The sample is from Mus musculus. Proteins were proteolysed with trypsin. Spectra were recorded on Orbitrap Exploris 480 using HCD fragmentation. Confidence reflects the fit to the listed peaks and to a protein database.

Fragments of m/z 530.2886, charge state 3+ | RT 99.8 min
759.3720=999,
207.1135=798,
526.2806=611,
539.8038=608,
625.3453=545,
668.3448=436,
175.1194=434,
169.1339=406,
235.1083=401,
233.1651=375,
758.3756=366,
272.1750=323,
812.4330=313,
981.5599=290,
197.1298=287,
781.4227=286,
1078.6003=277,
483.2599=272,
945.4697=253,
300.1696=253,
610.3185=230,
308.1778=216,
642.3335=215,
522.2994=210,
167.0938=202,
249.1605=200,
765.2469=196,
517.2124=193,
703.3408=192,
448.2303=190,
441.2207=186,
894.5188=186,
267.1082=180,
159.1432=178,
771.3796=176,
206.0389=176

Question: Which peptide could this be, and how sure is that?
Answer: SFIYPSLLQVHER [confident]

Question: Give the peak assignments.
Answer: 175.1194 (y1); 207.1135 (a2); 235.1083 (b2); 441.2207 (y3); 539.8038 (y9(2+)); 668.3448 (y5); 781.4227 (y6); 894.5188 (y7); 981.5599 (y8); 1078.6003 (y9)

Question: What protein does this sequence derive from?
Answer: Zinc finger protein 869 (Zfp869, Q9DC47), residues 384 to 396.